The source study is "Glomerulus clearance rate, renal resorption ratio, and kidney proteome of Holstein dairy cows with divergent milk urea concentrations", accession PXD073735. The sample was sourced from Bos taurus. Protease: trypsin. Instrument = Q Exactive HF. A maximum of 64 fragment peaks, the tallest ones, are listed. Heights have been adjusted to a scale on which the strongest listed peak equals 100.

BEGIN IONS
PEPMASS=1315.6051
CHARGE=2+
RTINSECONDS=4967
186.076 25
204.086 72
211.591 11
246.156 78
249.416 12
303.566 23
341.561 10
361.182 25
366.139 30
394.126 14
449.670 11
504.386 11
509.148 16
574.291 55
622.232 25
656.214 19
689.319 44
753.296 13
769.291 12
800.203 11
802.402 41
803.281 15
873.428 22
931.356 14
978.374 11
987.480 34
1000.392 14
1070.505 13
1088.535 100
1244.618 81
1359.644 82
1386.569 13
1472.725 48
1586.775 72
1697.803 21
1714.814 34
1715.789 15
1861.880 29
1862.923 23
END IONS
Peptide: IYDDDFFQNLDGVTNALDNVDAR
Estimated probability: 99%
Runners-up: none close
Modifications: none | Molecular formula: C114H168N30O42 | Mass error: +0.9 ppm | Explained intensity: 72% | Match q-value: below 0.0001 | Observed mass: 2629.196 Da | Order not fixed by the main ion series: I1-D5, G12-V13, N19-V20, A22-R23
Peak labels: 246.156 y2, 361.182 y3, 394.126 int YDD, 509.148 int YDDD, 574.291 y5, 622.232 b5, 689.319 y6, 769.291 b6, 802.402 y7, 873.428 y8, 987.480 y9, 1070.505 y10-H2O, 1088.535 y10, 1244.618 y12, 1359.644 y13, 1386.569 b11, 1472.725 y14, 1586.775 y15, 1697.803 y16-NH3, 1714.814 y16, 1861.880 y17